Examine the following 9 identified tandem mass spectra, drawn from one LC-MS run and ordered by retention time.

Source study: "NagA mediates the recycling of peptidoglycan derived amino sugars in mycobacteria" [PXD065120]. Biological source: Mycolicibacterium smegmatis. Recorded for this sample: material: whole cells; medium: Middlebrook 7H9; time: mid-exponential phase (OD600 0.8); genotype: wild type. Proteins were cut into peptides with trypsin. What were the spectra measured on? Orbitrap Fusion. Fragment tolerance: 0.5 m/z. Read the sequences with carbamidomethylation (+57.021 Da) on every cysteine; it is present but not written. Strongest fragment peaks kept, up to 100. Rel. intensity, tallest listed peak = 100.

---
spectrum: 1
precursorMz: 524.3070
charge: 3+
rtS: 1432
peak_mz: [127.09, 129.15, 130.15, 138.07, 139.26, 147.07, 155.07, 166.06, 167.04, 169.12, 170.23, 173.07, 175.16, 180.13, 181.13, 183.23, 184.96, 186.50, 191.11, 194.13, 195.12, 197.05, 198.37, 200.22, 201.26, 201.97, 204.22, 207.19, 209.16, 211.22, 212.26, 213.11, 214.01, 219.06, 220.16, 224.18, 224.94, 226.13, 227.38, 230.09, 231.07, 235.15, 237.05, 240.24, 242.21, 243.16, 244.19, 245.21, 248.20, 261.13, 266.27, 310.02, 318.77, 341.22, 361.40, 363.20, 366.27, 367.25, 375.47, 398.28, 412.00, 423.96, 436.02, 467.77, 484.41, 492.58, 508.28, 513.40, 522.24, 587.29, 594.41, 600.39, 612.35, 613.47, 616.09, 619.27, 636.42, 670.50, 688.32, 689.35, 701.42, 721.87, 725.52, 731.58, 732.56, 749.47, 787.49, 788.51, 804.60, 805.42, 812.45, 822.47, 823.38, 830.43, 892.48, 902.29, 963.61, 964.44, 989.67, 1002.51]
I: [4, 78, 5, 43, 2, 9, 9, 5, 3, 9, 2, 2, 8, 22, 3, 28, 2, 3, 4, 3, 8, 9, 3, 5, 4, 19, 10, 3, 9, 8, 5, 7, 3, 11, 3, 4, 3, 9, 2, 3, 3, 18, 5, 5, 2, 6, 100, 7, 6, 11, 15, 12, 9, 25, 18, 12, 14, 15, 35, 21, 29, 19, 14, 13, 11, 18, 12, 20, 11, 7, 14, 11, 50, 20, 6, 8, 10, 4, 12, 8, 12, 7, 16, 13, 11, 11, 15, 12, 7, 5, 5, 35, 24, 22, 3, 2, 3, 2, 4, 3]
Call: HKIEKLPIVDGHGK
Reliability: 0.99
Runners-up: none close
Monoisotopic mass: 1569.8991 Da
Mass error: +0.0 ppm
Observed mass: 1569.899 Da
Fragment ions: 129.15 y1-H2O, 147.07 y1, 204.22 y2, 248.20 b2-H2O, 266.27 b2, 318.77 b5^2, 341.22 y3, 363.20 y7^2, 375.47 b6^2, 398.28 y4, 412.00 y8^2, 423.96 b7^2, 508.28 b4, 513.40 y5, 612.35 y6, 613.47 y6 isotope, 616.09 b11^2, 636.42 b5, 725.52 y7, 731.58 b6-H2O, 749.47 b6, 822.47 y8, 823.38 y8 isotope

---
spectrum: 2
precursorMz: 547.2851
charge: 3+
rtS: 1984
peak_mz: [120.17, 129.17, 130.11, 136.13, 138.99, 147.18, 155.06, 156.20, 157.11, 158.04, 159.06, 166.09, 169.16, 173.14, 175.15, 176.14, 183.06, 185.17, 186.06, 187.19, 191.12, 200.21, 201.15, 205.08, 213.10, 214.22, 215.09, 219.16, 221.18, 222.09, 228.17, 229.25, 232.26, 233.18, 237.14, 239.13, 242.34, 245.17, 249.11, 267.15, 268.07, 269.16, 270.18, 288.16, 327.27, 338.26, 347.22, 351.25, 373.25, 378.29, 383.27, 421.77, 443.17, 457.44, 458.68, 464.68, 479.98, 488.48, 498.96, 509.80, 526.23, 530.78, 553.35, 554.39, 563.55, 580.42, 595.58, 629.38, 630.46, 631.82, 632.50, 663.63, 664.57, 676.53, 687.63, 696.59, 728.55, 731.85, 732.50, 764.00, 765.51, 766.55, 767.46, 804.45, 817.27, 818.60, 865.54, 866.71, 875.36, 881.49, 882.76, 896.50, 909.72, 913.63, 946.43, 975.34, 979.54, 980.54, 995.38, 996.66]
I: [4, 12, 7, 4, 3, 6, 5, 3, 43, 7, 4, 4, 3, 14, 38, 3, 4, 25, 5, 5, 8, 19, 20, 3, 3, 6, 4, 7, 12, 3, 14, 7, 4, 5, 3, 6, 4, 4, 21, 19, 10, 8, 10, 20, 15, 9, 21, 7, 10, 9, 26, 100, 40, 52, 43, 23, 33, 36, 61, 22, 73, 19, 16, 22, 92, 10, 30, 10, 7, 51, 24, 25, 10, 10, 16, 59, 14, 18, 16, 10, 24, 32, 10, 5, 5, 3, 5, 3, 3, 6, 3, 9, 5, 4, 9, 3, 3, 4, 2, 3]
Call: LAEHEM(ox)PGLMALRR
Reliability: 0.99
Runners-up: none close
Monoisotopic mass: 1638.8334 Da
Mass error: +0.0 ppm
Observed mass: 1638.833 Da
Fragment ions: 157.11 a2 or y1-H2O, 175.15 y1, 185.17 b2, 443.17 y11^3, 457.44 y8^2, 509.80 y13^3, 530.78 y9^2, 554.39 b10-H2O^2, 563.55 b10^2, 580.42 b5, 595.58 y10^2, 629.38 y5-NH3, 728.55 y12^2, 764.00 y13^2, 881.49 b8, 913.63 y8

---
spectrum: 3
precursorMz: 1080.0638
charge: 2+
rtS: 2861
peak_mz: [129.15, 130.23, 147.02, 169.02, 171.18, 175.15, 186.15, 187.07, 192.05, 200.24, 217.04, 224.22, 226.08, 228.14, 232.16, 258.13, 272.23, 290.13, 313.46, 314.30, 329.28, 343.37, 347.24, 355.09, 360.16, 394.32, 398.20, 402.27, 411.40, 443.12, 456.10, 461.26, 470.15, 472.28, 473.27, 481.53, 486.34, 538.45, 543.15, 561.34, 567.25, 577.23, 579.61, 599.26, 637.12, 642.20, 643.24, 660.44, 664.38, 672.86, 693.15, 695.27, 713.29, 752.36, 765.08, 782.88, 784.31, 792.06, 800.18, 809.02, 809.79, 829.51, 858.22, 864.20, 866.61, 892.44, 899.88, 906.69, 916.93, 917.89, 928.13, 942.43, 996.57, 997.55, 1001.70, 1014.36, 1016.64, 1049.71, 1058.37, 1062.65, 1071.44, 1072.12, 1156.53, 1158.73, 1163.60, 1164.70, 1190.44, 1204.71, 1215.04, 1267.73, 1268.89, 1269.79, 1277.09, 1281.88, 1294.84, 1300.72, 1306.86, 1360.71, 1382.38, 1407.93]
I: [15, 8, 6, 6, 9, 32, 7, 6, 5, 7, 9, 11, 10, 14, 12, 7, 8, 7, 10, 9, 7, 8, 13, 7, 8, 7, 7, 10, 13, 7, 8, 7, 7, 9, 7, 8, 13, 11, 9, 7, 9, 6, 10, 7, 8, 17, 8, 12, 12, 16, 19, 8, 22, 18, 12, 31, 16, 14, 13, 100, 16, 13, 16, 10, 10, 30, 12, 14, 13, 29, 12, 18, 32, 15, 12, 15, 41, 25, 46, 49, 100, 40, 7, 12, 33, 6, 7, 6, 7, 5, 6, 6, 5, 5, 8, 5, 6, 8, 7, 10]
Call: AVGVTDTTFRDAHQSLLATR
Reliability: 0.99
Runners-up: none close
Monoisotopic mass: 2158.1131 Da
Mass error: -0.0 ppm
Observed mass: 2158.113 Da
Fragment ions: 171.18 b2, 175.15 y1, 200.24 a3, 228.14 b3, 258.13 y2-H2O, 329.28 y3-H2O, 347.24 y3, 543.15 b6, 660.44 y6, 809.02 y14^2, 866.61 y15^2, 892.44 b9, 916.93 y16^2, 996.57 y9, 997.55 y9 isotope, 1071.44 p-H2O^2, 1163.60 b11, 1164.70 b11 isotope, 1267.73 y11

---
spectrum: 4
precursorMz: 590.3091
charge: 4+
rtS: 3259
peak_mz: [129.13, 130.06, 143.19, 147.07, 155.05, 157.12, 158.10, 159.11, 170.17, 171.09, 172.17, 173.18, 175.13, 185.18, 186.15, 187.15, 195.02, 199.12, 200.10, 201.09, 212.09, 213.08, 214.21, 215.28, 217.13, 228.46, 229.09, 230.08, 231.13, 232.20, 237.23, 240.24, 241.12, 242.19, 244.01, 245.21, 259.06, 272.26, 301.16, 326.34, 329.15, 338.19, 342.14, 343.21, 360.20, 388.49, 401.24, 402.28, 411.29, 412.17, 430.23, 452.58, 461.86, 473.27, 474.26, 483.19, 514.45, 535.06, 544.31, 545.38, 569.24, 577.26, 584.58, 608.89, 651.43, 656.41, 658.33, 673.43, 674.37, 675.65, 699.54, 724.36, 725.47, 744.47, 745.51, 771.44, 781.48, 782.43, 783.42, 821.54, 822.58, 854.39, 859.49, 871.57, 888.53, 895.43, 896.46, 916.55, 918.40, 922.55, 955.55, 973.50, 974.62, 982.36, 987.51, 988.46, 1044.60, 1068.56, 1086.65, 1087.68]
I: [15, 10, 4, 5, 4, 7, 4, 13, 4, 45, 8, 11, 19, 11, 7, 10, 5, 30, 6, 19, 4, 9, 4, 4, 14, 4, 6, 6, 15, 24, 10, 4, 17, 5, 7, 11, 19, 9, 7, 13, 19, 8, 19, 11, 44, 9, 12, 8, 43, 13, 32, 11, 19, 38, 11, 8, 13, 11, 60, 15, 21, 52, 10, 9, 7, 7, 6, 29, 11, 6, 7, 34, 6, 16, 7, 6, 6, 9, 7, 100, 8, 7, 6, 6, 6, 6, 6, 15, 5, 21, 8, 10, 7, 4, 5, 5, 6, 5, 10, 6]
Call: VVVTKDETTIVEGAGDAEAIQGR
Reliability: 0.99
Runners-up: none close
Monoisotopic mass: 2357.2074 Da
Mass error: -0.1 ppm
Observed mass: 2357.207 Da
Fragment ions: 157.12 y1-H2O, 171.09 a2, 175.13 y1, 199.12 b2, 232.20 y2, 237.23 y4^2, 342.14 y3-H2O, 360.20 y3, 430.23 y8^2, 473.27 y4, 474.26 y4 isotope, 544.31 y5, 545.38 y5 isotope, 584.58 b11-H2O^2, 673.43 y6, 674.37 y6 isotope, 744.47 y7, 745.51 y7 isotope, 771.44 b7, 859.49 y8, 916.55 y9 or y18^2, 955.55 b9-H2O, 973.50 b9, 974.62 b9 isotope, 987.51 y10, 1044.60 y11, 1068.56 b10-H2O, 1086.65 b10, 1087.68 b10 isotope

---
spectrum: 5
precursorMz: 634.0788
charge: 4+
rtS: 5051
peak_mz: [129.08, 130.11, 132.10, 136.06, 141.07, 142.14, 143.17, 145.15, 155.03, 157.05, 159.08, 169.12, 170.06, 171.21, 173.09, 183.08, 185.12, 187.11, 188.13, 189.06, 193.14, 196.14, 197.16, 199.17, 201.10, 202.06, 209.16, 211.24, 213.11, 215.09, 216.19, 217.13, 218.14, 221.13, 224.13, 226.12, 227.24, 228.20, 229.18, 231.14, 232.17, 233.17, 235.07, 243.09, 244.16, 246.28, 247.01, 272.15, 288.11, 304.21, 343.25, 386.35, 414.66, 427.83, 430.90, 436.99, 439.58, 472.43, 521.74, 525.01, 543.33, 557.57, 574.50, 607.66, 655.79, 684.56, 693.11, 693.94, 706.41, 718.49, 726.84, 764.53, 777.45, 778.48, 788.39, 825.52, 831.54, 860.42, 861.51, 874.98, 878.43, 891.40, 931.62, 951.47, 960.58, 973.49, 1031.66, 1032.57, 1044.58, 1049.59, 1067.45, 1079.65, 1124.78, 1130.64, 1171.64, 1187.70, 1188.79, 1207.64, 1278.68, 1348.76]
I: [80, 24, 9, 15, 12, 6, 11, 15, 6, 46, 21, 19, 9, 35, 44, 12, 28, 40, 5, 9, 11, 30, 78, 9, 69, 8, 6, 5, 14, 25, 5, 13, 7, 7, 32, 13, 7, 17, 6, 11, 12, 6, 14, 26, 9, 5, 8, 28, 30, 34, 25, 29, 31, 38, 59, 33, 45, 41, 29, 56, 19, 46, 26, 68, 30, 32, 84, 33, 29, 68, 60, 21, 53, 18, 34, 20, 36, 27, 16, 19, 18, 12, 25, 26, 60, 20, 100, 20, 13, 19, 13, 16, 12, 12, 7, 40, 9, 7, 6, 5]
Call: IATDAAELVLEEAKKYPDTNWR
Reliability: 0.99
Runners-up: none close
Monoisotopic mass: 2532.2860 Da
Mass error: +0.0 ppm
Observed mass: 2532.286 Da
Fragment ions: 136.06 Imm-Y, 157.05 a2 or y1-H2O, 159.08 Imm-W, 185.12 b2, 343.25 y2-H2O, 472.43 b5, 543.33 b6, 788.39 y6, 825.52 y13^2, 874.98 y14^2, 931.62 y15^2, 951.47 y7, 1031.66 y17^2, 1067.45 y18^2, 1079.65 y8, 1124.78 y19^2, 1207.64 y9, 1278.68 y10

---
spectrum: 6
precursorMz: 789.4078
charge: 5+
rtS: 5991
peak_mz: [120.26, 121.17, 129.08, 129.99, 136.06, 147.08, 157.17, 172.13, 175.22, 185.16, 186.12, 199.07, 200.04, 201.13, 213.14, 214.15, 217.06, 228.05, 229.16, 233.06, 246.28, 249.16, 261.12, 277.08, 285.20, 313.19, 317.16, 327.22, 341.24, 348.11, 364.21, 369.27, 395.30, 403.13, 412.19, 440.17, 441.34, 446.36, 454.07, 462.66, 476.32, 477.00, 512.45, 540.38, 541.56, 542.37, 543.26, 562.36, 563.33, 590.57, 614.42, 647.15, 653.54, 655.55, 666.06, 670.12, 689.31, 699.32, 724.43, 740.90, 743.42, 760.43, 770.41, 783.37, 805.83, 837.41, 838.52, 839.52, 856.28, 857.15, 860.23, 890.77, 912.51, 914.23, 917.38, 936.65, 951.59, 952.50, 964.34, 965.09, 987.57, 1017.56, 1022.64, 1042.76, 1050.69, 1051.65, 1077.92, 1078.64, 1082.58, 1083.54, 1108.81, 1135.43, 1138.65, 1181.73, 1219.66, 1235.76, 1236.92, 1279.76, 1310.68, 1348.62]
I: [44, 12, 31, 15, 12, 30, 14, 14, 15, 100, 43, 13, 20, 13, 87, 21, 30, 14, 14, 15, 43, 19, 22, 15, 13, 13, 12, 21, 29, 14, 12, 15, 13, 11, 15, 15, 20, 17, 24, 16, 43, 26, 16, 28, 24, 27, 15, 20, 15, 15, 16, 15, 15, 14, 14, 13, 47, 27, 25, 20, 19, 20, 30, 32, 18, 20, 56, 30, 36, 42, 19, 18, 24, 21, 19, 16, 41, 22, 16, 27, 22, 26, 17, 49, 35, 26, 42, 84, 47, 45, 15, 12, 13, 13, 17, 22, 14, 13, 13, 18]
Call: GRLNVLANIVGKPYSQIFSEFEGNLNPSQAHGSGDVK
Reliability: 0.99
Runners-up: none close
Monoisotopic mass: 3942.0024 Da
Mass error: +0.1 ppm
Observed mass: 3942.003 Da
Fragment ions: 120.26 Imm-F, 129.08 y1-H2O, 136.06 Imm-Y, 147.08 y1, 229.16 y2-NH3, 246.28 y2, 327.22 b3, 441.34 b4, 476.32 b9^2, 540.38 b5, 562.36 y6, 653.54 b6, 655.55 y13^2, 699.32 y7, 724.43 b7, 740.90 y15^2, 770.41 y8, 838.52 b8, 839.52 b8 isotope, 856.28 b16^2, 912.51 b17^2, 951.59 b9, 952.50 b9 isotope, 1022.64 a10, 1050.69 b10, 1051.65 b10 isotope, 1082.58 y11, 1235.76 b12, 1236.92 b12 isotope

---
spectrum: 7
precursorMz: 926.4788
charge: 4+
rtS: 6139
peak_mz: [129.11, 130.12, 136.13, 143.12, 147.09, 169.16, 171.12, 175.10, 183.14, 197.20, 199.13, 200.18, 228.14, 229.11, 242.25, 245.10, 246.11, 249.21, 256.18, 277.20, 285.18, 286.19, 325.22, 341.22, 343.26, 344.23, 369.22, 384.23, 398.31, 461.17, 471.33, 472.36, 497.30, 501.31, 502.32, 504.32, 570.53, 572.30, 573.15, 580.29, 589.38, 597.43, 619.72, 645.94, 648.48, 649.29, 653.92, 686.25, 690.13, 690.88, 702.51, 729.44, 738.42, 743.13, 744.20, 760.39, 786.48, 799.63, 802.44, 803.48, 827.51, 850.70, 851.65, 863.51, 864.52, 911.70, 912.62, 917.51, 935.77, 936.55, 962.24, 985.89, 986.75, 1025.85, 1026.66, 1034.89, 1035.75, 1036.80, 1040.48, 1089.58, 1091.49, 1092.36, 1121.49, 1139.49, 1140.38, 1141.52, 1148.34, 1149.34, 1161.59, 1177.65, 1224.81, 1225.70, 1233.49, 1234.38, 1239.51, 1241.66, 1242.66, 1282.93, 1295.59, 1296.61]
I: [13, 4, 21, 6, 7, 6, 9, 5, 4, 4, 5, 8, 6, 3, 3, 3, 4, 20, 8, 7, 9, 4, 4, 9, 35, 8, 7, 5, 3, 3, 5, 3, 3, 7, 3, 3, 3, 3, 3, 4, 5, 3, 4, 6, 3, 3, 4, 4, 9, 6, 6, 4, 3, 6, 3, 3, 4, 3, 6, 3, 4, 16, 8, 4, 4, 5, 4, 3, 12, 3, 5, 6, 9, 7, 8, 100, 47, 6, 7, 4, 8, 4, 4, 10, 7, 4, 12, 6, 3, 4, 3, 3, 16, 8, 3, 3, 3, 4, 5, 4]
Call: YLDGMSDEEVVGLNIPTGIPLRYDLDENLKPVK
Reliability: 0.99
Runners-up: none close
Monoisotopic mass: 3701.8862 Da
Mass error: -0.0 ppm
Observed mass: 3701.886 Da
Fragment ions: 129.11 y1-H2O, 136.13 Imm-Y, 147.09 y1, 246.11 y2, 249.21 a2, 277.20 b2, 343.26 y3, 471.33 y4, 580.29 b5, 690.13 y18^3, 827.51 y7, 850.70 y14^2, 935.77 y16^2, 1034.89 y18^2, 1040.48 b9, 1139.49 b10, 1140.38 b10 isotope, 1148.34 y20^2, 1233.49 y22^2, 1282.93 y23^2, 1295.59 b12, 1296.61 b12 isotope

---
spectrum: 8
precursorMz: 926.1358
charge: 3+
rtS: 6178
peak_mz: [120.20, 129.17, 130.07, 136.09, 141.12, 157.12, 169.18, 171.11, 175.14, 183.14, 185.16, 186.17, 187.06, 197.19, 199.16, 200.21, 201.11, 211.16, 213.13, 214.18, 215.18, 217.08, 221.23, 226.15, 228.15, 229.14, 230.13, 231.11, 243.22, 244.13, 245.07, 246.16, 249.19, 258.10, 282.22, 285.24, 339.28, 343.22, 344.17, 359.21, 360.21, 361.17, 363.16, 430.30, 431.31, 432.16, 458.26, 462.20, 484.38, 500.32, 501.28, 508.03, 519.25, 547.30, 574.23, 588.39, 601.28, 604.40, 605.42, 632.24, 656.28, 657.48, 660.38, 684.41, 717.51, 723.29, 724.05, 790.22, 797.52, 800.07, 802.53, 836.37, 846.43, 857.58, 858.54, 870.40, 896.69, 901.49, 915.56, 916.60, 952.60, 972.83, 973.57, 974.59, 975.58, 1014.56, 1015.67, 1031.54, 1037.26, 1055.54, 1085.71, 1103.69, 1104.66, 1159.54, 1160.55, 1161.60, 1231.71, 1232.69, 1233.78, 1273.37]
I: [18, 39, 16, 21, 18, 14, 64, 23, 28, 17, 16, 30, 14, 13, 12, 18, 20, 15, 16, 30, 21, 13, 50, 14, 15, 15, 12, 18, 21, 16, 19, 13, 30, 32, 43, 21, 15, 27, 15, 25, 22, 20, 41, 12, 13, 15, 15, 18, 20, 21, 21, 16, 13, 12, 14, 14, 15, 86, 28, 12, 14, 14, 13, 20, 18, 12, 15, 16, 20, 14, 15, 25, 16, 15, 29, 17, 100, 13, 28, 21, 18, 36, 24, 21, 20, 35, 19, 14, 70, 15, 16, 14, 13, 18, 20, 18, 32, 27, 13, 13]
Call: TFNVEIPAIPYEELEKLDDEGQVK
Reliability: 0.90
Runners-up: none close
Monoisotopic mass: 2775.3855 Da
Mass error: +0.0 ppm
Observed mass: 2775.386 Da
Fragment ions: 120.20 Imm-F, 129.17 y1-H2O, 136.09 Imm-Y, 221.23 a2, 228.15 y2-H2O, 231.11 b2-H2O, 249.19 b2, 363.16 b3, 431.31 y4, 462.20 b4, 574.23 b5-NH3, 790.22 y7, 896.69 y15^2, 1031.54 y9, 1037.26 y18^2, 1160.55 y10, 1161.60 y10 isotope

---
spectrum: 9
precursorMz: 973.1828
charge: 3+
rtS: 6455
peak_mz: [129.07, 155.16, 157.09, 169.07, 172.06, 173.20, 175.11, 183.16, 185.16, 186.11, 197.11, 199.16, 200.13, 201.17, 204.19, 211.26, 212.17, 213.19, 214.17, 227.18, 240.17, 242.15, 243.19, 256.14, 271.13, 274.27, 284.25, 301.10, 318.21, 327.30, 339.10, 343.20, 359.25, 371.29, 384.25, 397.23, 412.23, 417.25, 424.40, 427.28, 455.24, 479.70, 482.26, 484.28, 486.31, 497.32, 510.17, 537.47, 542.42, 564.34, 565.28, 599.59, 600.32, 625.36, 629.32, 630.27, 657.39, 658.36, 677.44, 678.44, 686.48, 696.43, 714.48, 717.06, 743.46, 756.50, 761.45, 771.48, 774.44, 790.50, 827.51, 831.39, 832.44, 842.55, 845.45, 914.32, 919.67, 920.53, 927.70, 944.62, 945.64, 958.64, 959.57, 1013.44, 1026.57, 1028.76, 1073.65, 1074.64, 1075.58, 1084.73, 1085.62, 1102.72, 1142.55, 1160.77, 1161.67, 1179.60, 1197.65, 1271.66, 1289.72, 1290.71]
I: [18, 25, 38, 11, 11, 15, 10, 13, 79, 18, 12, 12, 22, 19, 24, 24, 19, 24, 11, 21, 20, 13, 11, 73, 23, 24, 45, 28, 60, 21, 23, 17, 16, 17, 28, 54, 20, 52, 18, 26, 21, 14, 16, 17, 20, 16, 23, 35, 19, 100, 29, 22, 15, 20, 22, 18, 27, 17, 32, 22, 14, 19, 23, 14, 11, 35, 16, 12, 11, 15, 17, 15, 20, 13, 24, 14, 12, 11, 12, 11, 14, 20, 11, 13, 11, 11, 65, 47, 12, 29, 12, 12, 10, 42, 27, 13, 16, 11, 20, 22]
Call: ALAAGASTAMLGSLLAGTAESPGELIFVNGK
Reliability: 0.99
Runners-up: none close
Monoisotopic mass: 2916.5267 Da
Mass error: -0.0 ppm
Observed mass: 2916.527 Da
Fragment ions: 157.09 a2, 185.16 b2, 204.19 y2, 256.14 b3, 318.21 y3, 327.30 b4, 384.25 b5, 417.25 y4, 427.28 a6, 455.24 b6, 537.47 y10^2, 542.42 b7, 564.34 y5, 565.28 y5 isotope, 625.36 b8-H2O, 677.44 y6, 696.43 b9-H2O, 714.48 b9, 790.50 y7, 845.45 b10, 919.67 y8, 958.64 b11 or y9-H2O, 1073.65 y10, 1074.64 y10 isotope, 1102.72 y22^2 or b13, 1160.77 y11, 1161.67 y11 isotope, 1197.65 b14-H2O, 1271.66 y12-H2O, 1289.72 y12